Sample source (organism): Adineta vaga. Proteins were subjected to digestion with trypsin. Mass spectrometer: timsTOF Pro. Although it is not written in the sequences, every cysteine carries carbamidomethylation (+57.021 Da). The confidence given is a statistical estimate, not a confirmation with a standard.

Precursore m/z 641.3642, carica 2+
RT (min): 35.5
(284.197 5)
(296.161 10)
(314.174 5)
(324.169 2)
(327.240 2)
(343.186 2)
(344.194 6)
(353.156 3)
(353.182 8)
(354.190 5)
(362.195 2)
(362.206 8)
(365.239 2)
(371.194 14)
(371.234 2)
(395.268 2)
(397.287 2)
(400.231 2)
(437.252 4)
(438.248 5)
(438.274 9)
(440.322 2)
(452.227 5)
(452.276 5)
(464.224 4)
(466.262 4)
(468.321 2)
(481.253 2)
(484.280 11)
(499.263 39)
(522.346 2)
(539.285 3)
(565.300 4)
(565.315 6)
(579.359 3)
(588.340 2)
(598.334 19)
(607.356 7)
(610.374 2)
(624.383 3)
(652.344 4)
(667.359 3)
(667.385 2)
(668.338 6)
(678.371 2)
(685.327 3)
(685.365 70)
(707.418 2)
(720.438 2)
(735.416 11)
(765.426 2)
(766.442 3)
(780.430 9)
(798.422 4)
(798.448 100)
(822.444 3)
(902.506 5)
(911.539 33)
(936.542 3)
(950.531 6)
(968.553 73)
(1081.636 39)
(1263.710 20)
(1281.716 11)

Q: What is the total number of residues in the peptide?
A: It contains 12 residues.

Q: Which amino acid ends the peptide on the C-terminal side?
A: Lysine, symbol K.

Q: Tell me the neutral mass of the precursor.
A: (m/z − 1.00728) × 2 = 1280.714 Da.

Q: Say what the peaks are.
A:
m/z 362.21: y3+
m/z 499.26: y4+
m/z 598.33: y5+
m/z 685.37: y6+
m/z 343.19: y6++
m/z 798.45: y7+
m/z 911.54: y8+
m/z 968.55: y9+
m/z 1081.64: y10+
m/z 314.17: b3+
m/z 371.19: b4+
m/z 484.28: b5+
m/z 344.19: y3-H2O+
m/z 481.25: y4-H2O+
m/z 667.36: y6-H2O+
m/z 668.34: y6-NH3+
m/z 780.43: y7-H2O+
m/z 950.53: y9-H2O+
m/z 296.16: b3-H2O+
m/z 353.18: b4-H2O+
m/z 466.26: b5-H2O+
m/z 579.36: b6-H2O+
m/z 902.51: b9-H2O+
m/z 1281.72: prec+
m/z 284.20: internal LGI
m/z 324.17: internal SVH
m/z 353.16: internal HQS
m/z 437.25: internal LSVH
m/z 452.23: internal SVHQ

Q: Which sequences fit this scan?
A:
1) EALGILSVHQSK (0.99)